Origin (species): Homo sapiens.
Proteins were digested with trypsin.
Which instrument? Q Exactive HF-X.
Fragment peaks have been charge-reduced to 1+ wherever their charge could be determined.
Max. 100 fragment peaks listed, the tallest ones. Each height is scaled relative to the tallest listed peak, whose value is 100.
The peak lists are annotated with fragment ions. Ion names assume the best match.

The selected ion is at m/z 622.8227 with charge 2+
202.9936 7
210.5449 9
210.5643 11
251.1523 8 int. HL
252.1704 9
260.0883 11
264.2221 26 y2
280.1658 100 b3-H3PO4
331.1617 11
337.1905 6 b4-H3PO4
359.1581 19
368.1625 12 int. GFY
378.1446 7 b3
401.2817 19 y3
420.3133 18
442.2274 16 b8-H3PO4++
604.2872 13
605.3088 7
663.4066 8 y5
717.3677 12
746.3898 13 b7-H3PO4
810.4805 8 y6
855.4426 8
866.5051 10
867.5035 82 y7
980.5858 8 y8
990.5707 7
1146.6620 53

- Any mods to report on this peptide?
  Modified: yes (phosphorylation on S1 and a SILAC label on K10).

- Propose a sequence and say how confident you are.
  S[Phospho]PLGFYVHLK[Label:2H(4)] (near certain, 99%)

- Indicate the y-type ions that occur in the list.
  y2, y3, y5, y6, y7 and y8.

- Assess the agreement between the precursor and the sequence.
  A theoretical m/z of 622.8225 puts the error at +0.3 ppm.

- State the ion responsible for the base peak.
  What appears at m/z 280.1658 is b3-H3PO4, namely the first 3 residues (SPL), charge 1+ after loss of phosphoric acid.

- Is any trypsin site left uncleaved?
  No, none.